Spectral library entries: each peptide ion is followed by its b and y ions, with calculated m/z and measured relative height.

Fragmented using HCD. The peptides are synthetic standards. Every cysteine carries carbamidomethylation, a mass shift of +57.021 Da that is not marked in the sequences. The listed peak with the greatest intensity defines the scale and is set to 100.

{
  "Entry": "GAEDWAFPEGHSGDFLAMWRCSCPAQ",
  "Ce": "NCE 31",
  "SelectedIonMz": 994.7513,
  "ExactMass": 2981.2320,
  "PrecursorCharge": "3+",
  "ions": [[129.0659, 12, "b2"], [147.0764, 87, "y1"], [218.1135, 23, "y2"], [258.1085, 5, "b3"], [315.1663, 100, "y3"], [373.1354, 23, "b4"], [559.2147, 12, "b5"], [630.2518, 12, "b6"], [777.3203, 40, "b7"], [878.3607, 32, "y7"], [990.4191, 12, "y17^2+"], [1064.4401, 32, "y8"], [1103.4668, 65, "y19^2+"], [1177.0010, 30, "y20^2+"], [1195.4806, 25, "y9"], [1197.4960, 9, "b11"], [1212.5195, 25, "y21^2+"], [1266.5177, 27, "y10"], [1305.5592, 8, "y22^2+"]]
}

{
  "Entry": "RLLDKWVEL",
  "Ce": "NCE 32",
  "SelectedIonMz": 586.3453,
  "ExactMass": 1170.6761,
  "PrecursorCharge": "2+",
  "ions": [[132.1019, 14, "y1"], [261.1445, 18, "y2"], [270.1924, 4, "b2"], [360.2129, 7, "y3"], [383.2765, 16, "b3"], [406.7425, 70, "b6^2+"], [456.2767, 68, "b7^2+"], [498.3035, 100, "b4"], [520.7980, 39, "b8^2+"], [626.3984, 94, "b5"], [674.3872, 5, "y5"], [812.4777, 69, "b6"], [911.5461, 74, "b7"], [1040.5887, 8, "b8"]]
}

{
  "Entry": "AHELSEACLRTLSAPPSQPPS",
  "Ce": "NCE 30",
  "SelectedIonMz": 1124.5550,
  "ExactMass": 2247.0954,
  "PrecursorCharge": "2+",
  "ions": [[203.1026, 33, "y2"], [209.1033, 16, "b2"], [300.1554, 100, "y3"], [338.1459, 18, "b3"], [451.2299, 4, "b4"], [538.2620, 2, "b5"], [612.2988, 3, "y6"], [634.8062, 1, "b11^2+"], [667.3046, 2, "b6"], [691.3483, 4, "b12^2+"], [709.3515, 37, "y7"], [818.9092, 4, "b15^2+"], [867.4356, 1, "b16^2+"], [910.9516, 2, "b17^2+"], [974.9809, 2, "b18^2+"], [1011.4564, 2, "b9"], [1167.5575, 1, "b10"], [1237.6536, 2, "y12"], [1381.6892, 2, "b12"], [1468.7213, 4, "b13"], [1510.7682, 2, "y14"], [1539.7584, 20, "b14"], [1581.8053, 3, "y15"], [1820.8960, 2, "b17"], [1948.9546, 8, "b18"]]
}